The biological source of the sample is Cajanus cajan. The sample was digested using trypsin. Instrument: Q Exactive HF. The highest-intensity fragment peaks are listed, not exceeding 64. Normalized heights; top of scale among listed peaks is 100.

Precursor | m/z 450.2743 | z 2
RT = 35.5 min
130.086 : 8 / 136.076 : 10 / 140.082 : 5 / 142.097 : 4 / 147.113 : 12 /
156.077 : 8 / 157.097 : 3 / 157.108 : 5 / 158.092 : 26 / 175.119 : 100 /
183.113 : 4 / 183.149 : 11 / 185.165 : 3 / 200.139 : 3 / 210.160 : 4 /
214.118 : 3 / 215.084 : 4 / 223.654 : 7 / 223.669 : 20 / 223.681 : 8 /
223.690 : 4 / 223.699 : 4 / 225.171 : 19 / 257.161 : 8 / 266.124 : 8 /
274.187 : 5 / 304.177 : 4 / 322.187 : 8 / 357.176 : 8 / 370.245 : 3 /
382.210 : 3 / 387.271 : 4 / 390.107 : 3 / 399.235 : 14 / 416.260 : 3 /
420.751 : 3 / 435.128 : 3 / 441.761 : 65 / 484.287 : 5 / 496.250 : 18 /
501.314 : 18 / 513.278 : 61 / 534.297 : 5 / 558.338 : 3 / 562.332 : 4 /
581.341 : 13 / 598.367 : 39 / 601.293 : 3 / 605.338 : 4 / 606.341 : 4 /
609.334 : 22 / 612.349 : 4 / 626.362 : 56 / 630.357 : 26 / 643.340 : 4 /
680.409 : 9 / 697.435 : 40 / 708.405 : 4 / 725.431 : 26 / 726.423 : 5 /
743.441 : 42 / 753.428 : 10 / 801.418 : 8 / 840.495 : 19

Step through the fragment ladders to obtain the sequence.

Since the precursor at m/z 450.2743 has charge 2+, its neutral mass is 898.534 Da.

y series, reading in from the C-terminus, initial value water plus a proton (19.018):
y1 175.119: +156.101 = R
y2 274.187: +99.068 = V
y3 387.271: +113.084 = L/I
y4 501.314: +114.043 = N
y5 630.357: +129.043 = E
y6 743.441: +113.084 = L/I
What remains between the final y ion and the whole peptide (MH+)? 156.10 = R

In the b series, reading runs from the N-terminus and begins at a proton (1.007):
b ion 399.235: +398.228 = residues not identified by this step
b ion 513.278: +114.043 = N
b ion 626.362: +113.084 = L/I
b ion 725.431: +99.069 = V
(MH+ - H2O) less the final b ion: 156.10 = R

Spectrum assigned to RLENLVR (calc. 898.535 Da). The ladders do not distinguish L from I.

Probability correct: 0.98
Peaks accounted for:
mz,ion
175.119,y(1)
274.187,y(2)
387.271,y(3)
501.314,y(4)
630.357,y(5)
743.441,y(6)
399.235,b(3)
513.278,b(4)
626.362,b(5)
725.431,b(6)
157.108,y(1)-18
158.092,y(1)-17
257.161,y(2)-17
370.245,y(3)-17
484.287,y(4)-17
612.349,y(5)-18
382.210,b(3)-17
496.250,b(4)-17
609.334,b(5)-17
708.405,b(6)-17
598.367,a(5)
697.435,a(6)
441.761,parent-17^2
357.176,internal LEN